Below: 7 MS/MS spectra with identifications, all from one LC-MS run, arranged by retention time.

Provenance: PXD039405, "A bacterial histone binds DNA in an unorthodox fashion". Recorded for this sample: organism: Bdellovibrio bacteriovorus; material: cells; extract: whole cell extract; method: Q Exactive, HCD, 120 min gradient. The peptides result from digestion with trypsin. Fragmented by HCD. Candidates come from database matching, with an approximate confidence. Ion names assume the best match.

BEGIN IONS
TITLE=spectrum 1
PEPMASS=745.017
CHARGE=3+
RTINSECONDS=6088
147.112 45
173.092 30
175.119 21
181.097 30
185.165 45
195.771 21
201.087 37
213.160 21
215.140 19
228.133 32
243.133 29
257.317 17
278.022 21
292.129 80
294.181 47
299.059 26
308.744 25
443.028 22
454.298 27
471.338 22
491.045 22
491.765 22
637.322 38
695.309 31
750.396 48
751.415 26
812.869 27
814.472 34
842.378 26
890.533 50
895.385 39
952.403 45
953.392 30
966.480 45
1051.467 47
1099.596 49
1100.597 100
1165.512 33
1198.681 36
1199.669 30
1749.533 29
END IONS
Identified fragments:
* 147.112 = y1
* 173.092 = a2
* 201.087 = b2
* 294.181 = y2
* 637.322 = y5
* 695.309 = b6
* 750.396 = y6
* 895.385 = b8
* 952.403 = b9
* 966.480 = y8
* 1051.467 = b10
* 1165.512 = b11
Putative peptide: AELDEHAEGVNTSEIEVDFK at M+1 0.99
Theoretical neutral mass: 2231.0230 Da | Share of listed intensity explained: 34% | Measured neutral mass: 2232.029 Da (M+1 peak) | Stretches of unproven order: A1-E2, L3-H6, A7-E8, S13-E14, E16-D18

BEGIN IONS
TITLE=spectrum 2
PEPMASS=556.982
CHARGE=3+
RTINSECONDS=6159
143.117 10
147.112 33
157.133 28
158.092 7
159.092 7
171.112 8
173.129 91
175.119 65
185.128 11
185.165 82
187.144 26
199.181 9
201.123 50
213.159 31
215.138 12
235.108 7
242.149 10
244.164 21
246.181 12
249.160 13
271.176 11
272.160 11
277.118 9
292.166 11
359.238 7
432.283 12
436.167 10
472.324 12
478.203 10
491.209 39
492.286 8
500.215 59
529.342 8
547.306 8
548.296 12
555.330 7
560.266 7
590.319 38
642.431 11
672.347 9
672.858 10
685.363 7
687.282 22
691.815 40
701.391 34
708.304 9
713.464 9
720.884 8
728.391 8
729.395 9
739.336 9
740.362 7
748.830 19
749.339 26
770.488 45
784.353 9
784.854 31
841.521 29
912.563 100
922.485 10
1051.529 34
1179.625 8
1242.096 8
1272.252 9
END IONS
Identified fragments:
* 147.112 = y1
* 173.129 = y3++
* 185.165 = a2
* 213.159 = b2
* 246.181 = y2
* 432.283 = y4
* 491.209 = internal EDFV
* 590.319 = y10++
* 728.391 = y12++
* 922.485 = y8
* 1051.529 = y9
* 1179.625 = y10
Putative peptide: VILYKEEDFVSVVK at M+1 0.99
Theoretical neutral mass: 1666.9182 Da | Share of listed intensity explained: 30% | Measured neutral mass: 1667.924 Da (M+1 peak) | Stretches of unproven order: V1-I2, L3-Y4, E7-V10

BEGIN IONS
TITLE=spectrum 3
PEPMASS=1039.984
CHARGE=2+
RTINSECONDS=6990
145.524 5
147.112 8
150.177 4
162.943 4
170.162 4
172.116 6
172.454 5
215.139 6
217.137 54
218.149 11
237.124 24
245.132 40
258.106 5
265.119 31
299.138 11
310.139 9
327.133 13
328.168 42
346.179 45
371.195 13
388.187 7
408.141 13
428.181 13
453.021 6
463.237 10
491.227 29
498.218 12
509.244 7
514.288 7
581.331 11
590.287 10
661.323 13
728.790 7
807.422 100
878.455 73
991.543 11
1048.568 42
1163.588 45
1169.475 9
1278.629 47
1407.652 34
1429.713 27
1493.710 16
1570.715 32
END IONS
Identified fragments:
* 147.112 = y1
* 215.139 = internal IT
* 217.137 = a2
* 218.149 = y2
* 237.124 = internal TY-CO
* 245.132 = b2
* 265.119 = internal TY
* 299.138 = internal YY-CO
* 327.133 = internal YY
* 328.168 = b3-H2O
* 346.179 = b3
* 408.141 = internal YED
* 428.181 = internal TYY
* 491.227 = b4-H2O
* 509.244 = b4
* 581.331 = y5
* 807.422 = y7
* 878.455 = y8
* 991.543 = y9
* 1048.568 = y10
* 1163.588 = y11
* 1278.629 = y12
* 1407.652 = y13
* 1570.715 = y14
Putative peptide: MITYYEDN[Deamidated]GIAPETYVAK 0.99
Theoretical neutral mass: 2077.9554 Da | Share of listed intensity explained: 80% | Measured neutral mass: 2077.953 Da | Stretches of unproven order: M1-I2, P12-E13, T14-V16

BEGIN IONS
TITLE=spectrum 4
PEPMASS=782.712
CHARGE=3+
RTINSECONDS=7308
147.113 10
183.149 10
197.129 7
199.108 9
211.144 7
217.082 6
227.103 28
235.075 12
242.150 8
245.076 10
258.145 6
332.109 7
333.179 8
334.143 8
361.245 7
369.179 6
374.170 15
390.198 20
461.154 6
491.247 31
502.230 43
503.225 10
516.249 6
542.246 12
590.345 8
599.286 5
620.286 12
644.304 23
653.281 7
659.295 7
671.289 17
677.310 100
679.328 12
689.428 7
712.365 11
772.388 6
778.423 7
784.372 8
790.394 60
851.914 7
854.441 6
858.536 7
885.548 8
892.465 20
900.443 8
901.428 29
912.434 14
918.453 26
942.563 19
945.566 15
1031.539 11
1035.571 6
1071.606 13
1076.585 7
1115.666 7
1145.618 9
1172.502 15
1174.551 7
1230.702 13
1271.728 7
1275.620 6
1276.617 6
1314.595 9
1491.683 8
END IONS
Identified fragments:
* 147.113 = y1
* 183.149 = internal PL-CO
* 199.108 = internal PE-CO
* 211.144 = internal PL
* 217.082 = internal SE
* 227.103 = internal PE
* 242.150 = internal LQ
* 245.076 = internal ED
* 258.145 = y2-H2O
* 332.109 = internal SED
* 333.179 = y3
* 369.179 = b4
* 374.170 = internal PEF
* 390.198 = y4
* 461.154 = internal SEDE
* 491.247 = y5
* 502.230 = internal PEFQ
* 516.249 = b5
* 542.246 = internal PLSED
* 599.286 = internal PEFQP
* 620.286 = y6
* 644.304 = b6
* 659.295 = y7-H2O
* 671.289 = internal PLSEDE
* 677.310 = y7
* 712.365 = internal PEFQPL
* 772.388 = y8-H2O
* 790.394 = y8
* 854.441 = b8
* 900.443 = y9-H2O
* 901.428 = y9-NH3
* 918.453 = y9
* 1031.539 = y10
* 1275.620 = y12
* 1276.617 = y12 isotope
* 1314.595 = b12
* 1491.683 = y14
Putative peptide: AAPEFQPLSEDELQLGETGGEK at M+1 0.99
Theoretical neutral mass: 2344.1071 Da | Share of listed intensity explained: 69% | Measured neutral mass: 2345.114 Da (M+1 peak) | Stretches of unproven order: A1-E4, P7-L8, S9-E10, D11-E12, G20-E21

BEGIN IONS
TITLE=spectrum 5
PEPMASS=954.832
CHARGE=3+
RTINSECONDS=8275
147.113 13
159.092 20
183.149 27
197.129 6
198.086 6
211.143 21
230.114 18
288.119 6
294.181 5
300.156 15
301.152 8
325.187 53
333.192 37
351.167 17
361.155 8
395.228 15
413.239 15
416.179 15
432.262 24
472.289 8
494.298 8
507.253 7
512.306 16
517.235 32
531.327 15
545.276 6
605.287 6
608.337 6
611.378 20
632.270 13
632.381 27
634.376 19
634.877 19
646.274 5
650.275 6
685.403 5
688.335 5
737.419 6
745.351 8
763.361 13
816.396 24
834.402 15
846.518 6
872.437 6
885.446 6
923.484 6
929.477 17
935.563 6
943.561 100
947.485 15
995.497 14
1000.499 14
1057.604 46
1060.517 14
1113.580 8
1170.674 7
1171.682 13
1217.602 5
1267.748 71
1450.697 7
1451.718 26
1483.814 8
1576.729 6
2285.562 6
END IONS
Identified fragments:
* 147.113 = y1
* 159.092 = imm W
* 183.149 = internal PL-CO
* 198.086 = b3-H2O
* 211.143 = internal PL
* 230.114 = internal TQ
* 288.119 = internal ADT
* 300.156 = internal DIA
* 301.152 = internal TQA
* 325.187 = internal PLN
* 333.192 = y2
* 361.155 = b4-H2O
* 413.239 = internal DIAL
* 416.179 = internal TQAD
* 432.262 = y3
* 472.289 = y8++
* 512.306 = internal PTLTV
* 517.235 = b6-H2O
* 531.327 = y4
* 611.378 = internal PTLTVV
* 632.270 = b7-H2O
* 632.381 = y5
* 634.376 = y11++
* 634.877 = y11++ isotope
* 650.275 = b7
* 745.351 = b8-H2O
* 763.361 = b8
* 816.396 = b9-H2O
* 834.402 = b9
* 846.518 = y7
* 929.477 = b10-H2O
* 943.561 = y8
* 947.485 = b10
* 1057.604 = y9
* 1060.517 = b11-H2O
* 1170.674 = y10
* 1171.682 = y10 isotope
* 1267.748 = y11
* 1483.814 = y13
* 1576.729 = b16-H2O
Putative peptide: GTGYGVDIALMTQADTPLNPTLTVVWK at M+1 0.99
Theoretical neutral mass: 2860.4681 Da | Share of listed intensity explained: 80% | Measured neutral mass: 2861.474 Da (M+1 peak) | Stretches of unproven order: G1-D7, M11-A14, D15-T16, T21-L22

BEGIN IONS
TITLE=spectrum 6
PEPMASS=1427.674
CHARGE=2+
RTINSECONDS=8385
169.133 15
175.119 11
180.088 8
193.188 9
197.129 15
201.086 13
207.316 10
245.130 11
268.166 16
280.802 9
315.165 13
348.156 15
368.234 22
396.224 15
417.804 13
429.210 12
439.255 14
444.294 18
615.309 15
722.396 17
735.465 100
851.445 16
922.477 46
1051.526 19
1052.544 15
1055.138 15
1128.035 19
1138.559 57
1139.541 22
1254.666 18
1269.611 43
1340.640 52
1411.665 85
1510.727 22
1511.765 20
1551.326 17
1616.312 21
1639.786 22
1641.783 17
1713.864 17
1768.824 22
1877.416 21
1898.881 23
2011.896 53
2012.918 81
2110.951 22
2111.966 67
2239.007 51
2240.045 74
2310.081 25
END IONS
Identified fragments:
* 169.133 = internal PV-CO
* 175.119 = y1
* 197.129 = internal PV
* 201.086 = b2
* 245.130 = internal FP
* 268.166 = internal PVA
* 348.156 = b3
* 396.224 = internal PVAGA
* 444.294 = y4
* 615.309 = b6
* 722.396 = y6
* 851.445 = y7
* 922.477 = y8
* 1051.526 = y9
* 1138.559 = y10
* 1269.611 = y11
* 1340.640 = y12
* 1411.665 = y13
* 1510.727 = y14
* 1639.786 = y15
* 1768.824 = y16
* 2011.896 = y18
* 2110.951 = y19
* 2111.966 = y19 isotope
* 2239.007 = y21
* 2310.081 = y22
Putative peptide: AEFPVAGAVNEEEVAAMSEAEMFAVVR at M+1 0.95
Theoretical neutral mass: 2852.3361 Da | Share of listed intensity explained: 56% | Measured neutral mass: 2853.333 Da (M+1 peak) | Stretches of unproven order: A1-E2, P4-V5, G7-A8, N10-E11, M22-F23, A24-V26

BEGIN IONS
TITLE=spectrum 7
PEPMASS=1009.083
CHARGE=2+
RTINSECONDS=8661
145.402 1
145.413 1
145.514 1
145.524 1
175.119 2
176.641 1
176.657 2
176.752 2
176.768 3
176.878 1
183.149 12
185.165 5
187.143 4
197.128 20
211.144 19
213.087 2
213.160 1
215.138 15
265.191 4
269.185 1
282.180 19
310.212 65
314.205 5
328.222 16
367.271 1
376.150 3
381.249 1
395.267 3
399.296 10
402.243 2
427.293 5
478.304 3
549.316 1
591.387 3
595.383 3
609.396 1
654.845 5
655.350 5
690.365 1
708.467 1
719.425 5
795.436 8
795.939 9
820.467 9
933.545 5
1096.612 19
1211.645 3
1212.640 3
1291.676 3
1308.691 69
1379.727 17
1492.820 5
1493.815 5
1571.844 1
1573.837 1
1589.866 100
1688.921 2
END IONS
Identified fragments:
* 175.119 = y1
* 183.149 = internal PL-CO
* 185.165 = internal LV-CO
* 187.143 = a2
* 197.128 = b2-H2O
* 211.144 = internal PL
* 213.087 = internal PD
* 213.160 = internal LV
* 215.138 = b2
* 282.180 = internal PLA
* 310.212 = b3-H2O
* 314.205 = internal TLV
* 328.222 = b3
* 376.150 = internal PDY
* 381.249 = internal VPLA
* 399.296 = a4
* 402.243 = y3
* 427.293 = b4
* 549.316 = y4
* 654.845 = y11++
* 655.350 = y11++ isotope
* 690.365 = y12++
* 708.467 = b7
* 719.425 = y6
* 795.436 = y14++
* 795.939 = y14++ isotope
* 820.467 = y7
* 933.545 = y8
* 1096.612 = y9
* 1211.645 = y10
* 1212.640 = y10 isotope
* 1291.676 = y11-NH3
* 1308.691 = y11
* 1379.727 = y12
* 1492.820 = y13
* 1493.815 = y13 isotope
* 1571.844 = y14-H2O
* 1589.866 = y14
* 1688.921 = y15
Putative peptide: ITLVPLAPDYLTGLFNLR at M+1 0.99
Theoretical neutral mass: 2015.1455 Da | Share of listed intensity explained: 93% | Measured neutral mass: 2016.151 Da (M+1 peak) | Stretches of unproven order: I1-T2, G13-L14, N16-L17